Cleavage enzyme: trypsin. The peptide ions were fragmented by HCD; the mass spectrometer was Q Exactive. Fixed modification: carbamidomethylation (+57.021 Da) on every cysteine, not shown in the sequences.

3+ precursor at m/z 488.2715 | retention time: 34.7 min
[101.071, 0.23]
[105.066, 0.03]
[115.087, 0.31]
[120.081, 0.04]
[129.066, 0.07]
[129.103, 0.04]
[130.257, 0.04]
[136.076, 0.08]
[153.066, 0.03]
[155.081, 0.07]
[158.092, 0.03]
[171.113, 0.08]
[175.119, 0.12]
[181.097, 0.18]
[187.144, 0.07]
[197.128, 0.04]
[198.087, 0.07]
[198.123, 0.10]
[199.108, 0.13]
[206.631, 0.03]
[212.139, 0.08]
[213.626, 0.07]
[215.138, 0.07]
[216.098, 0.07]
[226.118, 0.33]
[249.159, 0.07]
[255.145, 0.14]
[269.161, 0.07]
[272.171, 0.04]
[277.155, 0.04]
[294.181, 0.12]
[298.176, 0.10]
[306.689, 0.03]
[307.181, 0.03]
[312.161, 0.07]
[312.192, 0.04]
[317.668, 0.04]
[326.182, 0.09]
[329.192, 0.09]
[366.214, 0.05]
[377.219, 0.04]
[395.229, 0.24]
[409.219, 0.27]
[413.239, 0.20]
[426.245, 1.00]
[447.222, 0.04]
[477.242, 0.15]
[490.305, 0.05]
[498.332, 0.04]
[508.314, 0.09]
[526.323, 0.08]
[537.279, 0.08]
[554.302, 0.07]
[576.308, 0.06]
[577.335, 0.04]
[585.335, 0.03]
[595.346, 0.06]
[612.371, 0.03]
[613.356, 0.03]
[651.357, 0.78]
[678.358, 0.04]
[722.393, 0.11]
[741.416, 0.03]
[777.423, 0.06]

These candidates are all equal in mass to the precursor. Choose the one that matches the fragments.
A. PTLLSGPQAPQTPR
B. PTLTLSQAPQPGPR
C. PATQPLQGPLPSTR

The answer is B. Match counts for b and y ions: 5 for A, 16 for B and 1 for C.

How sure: 0.99
Marked peaks:
| m/z | ion |
|---|---|
| 101.071 | immonium Q |
| 155.081 | int(PG) |
| 158.092 | y(1)-NH3 |
| 171.113 | a(2) |
| 175.119 | y(1) |
| 181.097 | b(2)-H2O |
| 187.144 | int(TL-CO) |
| 197.128 | int(TL-H2O) |
| 198.087 | int(SQ-H2O) |
| 198.123 | int(PQ-CO) |
| 199.108 | b(2) |
| 213.626 | y(4)^2+ |
| 215.138 | int(TL) |
| 216.098 | int(SQ) |
| 226.118 | int(PQ) |
| 255.145 | y(2)-NH3 |
| 272.171 | y(2) |
| 294.181 | b(3)-H2O |
| 312.192 | b(3) |
| 317.668 | y(6)-NH3^2+ |
| 326.182 | y(6)^2+ |
| 329.192 | y(3) |
| 395.229 | b(4)-H2O |
| 409.219 | y(4)-NH3 |
| 413.239 | b(4) |
| 426.245 | y(4) |
| 477.242 | int(PQPGP) |
| 508.314 | b(5)-H2O |
| 526.323 | b(5) |
| 537.279 | y(5)-NH3 |
| 554.302 | y(5) |
| 576.308 | y(11)^2+ |
| 595.346 | b(6)-H2O |
| 613.356 | b(6) |
| 651.357 | y(6) |
| 722.393 | y(7) |
| 741.416 | b(7) |